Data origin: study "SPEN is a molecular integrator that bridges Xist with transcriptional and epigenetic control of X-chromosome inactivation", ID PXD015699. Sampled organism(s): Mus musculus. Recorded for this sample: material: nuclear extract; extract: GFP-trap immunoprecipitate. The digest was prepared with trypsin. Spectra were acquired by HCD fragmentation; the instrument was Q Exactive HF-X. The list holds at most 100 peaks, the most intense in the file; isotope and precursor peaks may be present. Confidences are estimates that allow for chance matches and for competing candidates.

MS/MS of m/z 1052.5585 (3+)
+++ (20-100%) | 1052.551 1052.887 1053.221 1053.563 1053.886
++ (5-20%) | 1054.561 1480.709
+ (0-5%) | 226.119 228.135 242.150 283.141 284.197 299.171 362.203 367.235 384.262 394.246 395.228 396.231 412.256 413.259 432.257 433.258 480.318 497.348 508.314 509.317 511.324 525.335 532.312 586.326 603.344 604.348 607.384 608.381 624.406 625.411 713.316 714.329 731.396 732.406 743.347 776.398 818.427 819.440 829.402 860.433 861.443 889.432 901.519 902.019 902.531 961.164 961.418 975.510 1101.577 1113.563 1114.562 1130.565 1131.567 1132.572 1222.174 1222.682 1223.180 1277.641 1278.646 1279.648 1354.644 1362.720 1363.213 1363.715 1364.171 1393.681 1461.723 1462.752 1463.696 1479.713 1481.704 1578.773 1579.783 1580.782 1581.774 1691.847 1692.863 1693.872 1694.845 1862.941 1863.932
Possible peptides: {"SQPERDWVLNEFRSGKAPILIATDVASR": "low"}
Neutral mass: 3154.654 Da
Assigned peaks:
- y4, 432.257
- y4 iso1, 433.258
- b6, 713.316
- b13^2, 829.402
- y17^2, 901.519
- y17^2 iso1, 902.019
- y22^2, 1222.174
- y22^2 iso1, 1222.682
- y22^2 iso2, 1223.180
- b11, 1354.644
- b24^2, 1362.720
- b24^2 iso1, 1363.213
- b24^2 iso2, 1363.715